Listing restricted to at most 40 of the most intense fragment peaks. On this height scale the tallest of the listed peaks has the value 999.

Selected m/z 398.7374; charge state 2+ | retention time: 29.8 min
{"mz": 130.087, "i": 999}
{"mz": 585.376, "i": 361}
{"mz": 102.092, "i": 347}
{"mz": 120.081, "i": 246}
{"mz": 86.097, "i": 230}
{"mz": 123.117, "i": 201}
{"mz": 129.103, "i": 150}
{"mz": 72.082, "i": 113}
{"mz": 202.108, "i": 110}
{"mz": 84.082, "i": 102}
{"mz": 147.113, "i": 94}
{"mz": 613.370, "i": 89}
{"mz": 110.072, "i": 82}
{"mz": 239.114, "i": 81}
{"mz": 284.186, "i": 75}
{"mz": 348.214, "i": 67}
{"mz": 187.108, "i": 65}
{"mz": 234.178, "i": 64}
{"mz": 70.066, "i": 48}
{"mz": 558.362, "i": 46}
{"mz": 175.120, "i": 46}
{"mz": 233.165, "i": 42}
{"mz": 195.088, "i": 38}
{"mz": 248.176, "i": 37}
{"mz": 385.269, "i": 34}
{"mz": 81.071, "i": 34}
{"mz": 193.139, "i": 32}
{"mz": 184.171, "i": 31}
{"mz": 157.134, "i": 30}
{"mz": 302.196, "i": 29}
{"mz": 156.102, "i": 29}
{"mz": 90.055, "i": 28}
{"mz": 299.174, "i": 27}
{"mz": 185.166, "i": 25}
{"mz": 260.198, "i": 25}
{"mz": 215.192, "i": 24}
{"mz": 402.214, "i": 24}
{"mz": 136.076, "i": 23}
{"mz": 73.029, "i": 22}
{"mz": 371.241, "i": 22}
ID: THLGQLK
Posterior probability: 90%
Modifications: none
Monoisotopic mass: 795.4603 Da
Precursor error: -0.1 ppm
Backbone bonds with an ion: 4 of 6
Neutral mass: 795.460 Da
Order taken from the database: L3-Q5
Interpreted peaks:
immonium K-NH3: 84.082
immonium L/I: 86.097
immonium H: 110.072
y1-H2O+: 129.103
y1-NH3+: 130.087
y1+: 147.113
b2+: 239.114
y2+: 260.198
int. LGQ: 299.174
y6++: 348.214
y5+: 558.362

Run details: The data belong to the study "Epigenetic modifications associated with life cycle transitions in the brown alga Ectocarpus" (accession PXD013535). Biological source: Ectocarpus siliculosus. Recorded for this sample: strain: Ec32; material: histones from isolated nuclei; extract: acid-extracted histones, SDS-PAGE gel band, protease digest. Protease for the digest: trypsin. The instrument was Q Exactive HF-X, and the fragmentation method was HCD.